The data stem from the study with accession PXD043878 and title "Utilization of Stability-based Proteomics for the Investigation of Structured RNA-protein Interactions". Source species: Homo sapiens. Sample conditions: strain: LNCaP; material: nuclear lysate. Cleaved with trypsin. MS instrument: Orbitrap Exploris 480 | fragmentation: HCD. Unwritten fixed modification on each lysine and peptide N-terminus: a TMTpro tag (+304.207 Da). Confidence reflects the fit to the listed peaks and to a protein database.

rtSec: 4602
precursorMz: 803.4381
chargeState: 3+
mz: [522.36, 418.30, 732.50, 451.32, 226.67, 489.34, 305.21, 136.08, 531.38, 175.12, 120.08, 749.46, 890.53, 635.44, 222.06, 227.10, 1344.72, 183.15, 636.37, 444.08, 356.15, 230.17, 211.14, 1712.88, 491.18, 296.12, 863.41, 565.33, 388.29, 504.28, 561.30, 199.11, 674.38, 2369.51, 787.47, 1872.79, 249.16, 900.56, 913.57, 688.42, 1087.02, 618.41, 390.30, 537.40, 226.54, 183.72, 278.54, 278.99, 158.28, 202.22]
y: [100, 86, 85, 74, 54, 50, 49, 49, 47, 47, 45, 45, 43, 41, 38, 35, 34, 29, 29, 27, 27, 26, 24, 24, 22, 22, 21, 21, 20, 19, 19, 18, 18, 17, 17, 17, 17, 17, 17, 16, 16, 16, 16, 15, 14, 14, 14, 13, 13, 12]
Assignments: 175.12 is y1, 504.28 is y4, 561.30 is y5, 674.38 is y6, 787.47 is y7, 900.56 is y8, 1344.72 is y12, 565.33 is b2, 636.37 is b3, 749.46 is b4, 913.57 is b6-CH4SO, 305.21 is intact tag
Putative IDs: {"M[Oxidation]LALVESPESMILLGSIER": "98%"}
Chemical formula: C99[13C]7H183N23[15N]2O33S2
Explained intensity: 21%
Bond coverage: 10 of 18
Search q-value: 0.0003
Taxon: Homo sapiens
Measured neutral mass: 2407.292 Da
Residues the ladder does not order: M1-L2, V5-S7, P8-M11, S16-E18